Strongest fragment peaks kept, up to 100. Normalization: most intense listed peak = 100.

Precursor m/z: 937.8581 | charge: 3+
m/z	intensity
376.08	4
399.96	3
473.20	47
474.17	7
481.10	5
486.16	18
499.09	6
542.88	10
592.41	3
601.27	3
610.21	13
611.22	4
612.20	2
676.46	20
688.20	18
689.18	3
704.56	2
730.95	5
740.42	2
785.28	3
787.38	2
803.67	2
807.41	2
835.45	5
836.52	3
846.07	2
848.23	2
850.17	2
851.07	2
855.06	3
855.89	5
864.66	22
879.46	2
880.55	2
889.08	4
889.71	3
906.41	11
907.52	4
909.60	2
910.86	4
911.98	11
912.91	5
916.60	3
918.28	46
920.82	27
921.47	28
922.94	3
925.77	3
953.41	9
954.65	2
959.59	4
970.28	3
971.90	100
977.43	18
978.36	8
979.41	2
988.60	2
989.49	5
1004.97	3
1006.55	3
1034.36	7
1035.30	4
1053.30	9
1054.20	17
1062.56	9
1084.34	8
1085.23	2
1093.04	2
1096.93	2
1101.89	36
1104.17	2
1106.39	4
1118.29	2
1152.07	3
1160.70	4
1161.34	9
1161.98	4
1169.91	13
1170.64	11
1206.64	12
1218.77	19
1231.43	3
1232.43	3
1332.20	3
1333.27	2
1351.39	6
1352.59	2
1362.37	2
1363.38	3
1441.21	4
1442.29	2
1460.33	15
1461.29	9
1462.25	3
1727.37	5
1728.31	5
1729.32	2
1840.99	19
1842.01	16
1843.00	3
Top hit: ATVQPLPQAAGPSNQPGLLPSVSQPK(+229.16)
ID confidence: 0.99
Formula: C122[13C]4H208N33[15N]O38
Mass error: +1.1 ppm
Explained intensity: 69%
Bond coverage: 16 of 25
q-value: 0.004
Measured neutral mass: 2810.552 Da
Residues whose order the peaks leave open: A1-Q4, P5-L6, P12-N14, P16-L18, P20-S21
Labelled peaks: 376.08 [y1], 473.20 [y2], 474.17 [y2 13C], 486.16 [y7++], 542.88 [y8++], 601.27 [y3], 610.21 [b6], 611.22 [b6 13C], 676.46 [y11++], 688.20 [y4], 689.18 [y4 13C], 730.95 [b15++], 740.42 [y12++], 787.38 [y5], 835.45 [b8], 836.52 [b8 13C], 864.66 [b18++], 906.41 [b9], 907.52 [b9 13C], 911.98 [b19-H2O++], 918.28 [y16++], 921.47 [b19++], 953.41 [y17++ or y7-H2O], 971.90 [y7], 977.43 [b10], 978.36 [b10 13C], 1034.36 [b11], 1035.30 [b11 13C], 1053.30 [y19++], 1062.56 [b22++], 1101.89 [y20++], 1161.34 [b24-H2O++], 1169.91 [b24++], 1206.64 [y22++], 1218.77 [b25++], 1840.99 [b19], 1842.01 [b19 13C]

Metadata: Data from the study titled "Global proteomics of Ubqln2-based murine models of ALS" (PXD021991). Species in the dataset: Homo sapiens and Mus musculus. Recorded for this sample: material: hippocampus; tmt channels: Ubqln2 knockout and wild type littermates mixed; method: TMT10-plex SPS-MS3, Orbitrap Fusion; fraction: 5. Cleavage enzyme: trypsin. Fragmented by CID. Fragments were measured at unit resolution, so match them within 0.5 m/z.